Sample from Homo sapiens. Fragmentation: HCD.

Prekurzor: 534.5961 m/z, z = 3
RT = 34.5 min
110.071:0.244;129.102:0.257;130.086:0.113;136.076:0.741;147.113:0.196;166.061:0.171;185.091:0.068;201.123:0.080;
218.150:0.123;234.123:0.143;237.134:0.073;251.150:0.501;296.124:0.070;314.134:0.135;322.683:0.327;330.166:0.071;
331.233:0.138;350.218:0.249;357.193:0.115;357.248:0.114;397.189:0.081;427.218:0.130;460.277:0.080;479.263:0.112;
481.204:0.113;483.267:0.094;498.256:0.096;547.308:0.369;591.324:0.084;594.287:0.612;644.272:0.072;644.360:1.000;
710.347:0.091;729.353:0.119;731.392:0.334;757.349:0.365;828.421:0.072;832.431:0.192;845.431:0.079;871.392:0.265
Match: IHVEDYNSPSELAK (almost certain)
Formula: C70H108N18O25; Matched intensity: 87%; Protein match: 4-galactosyl-N-acetylglucosaminide 3-alpha-L-fucosyltransferase 9 (FUT9, Q9Y231); Position in protein: 287-300; Precursor neutral mass: 1600.766 Da; Stretches of unproven order: I1-H2
Fragment assignments: 110.071 immonium H, 129.102 y(1)-H2O, 130.086 y(1)-NH3, 136.076 immonium Y, 147.113 y(1), 185.091 int SP, 201.123 y(2)-NH3, 218.150 y(2), 237.134 int HV, 251.150 b(2), 296.124 int PSE-H2O, 314.134 int PSE, 322.683 y(6)²⁺, 330.166 int SEL, 331.233 y(3), 350.218 b(3), 357.193 y(7)-H2O²⁺, 427.218 int PSEL, 460.277 y(4), 479.263 b(4), 481.204 int HVED, 498.256 int PSELA, 547.308 y(5), 594.287 b(5), 644.360 y(6), 729.353 a(6), 731.392 y(7), 757.349 b(6), 845.431 y(8), 871.392 b(7)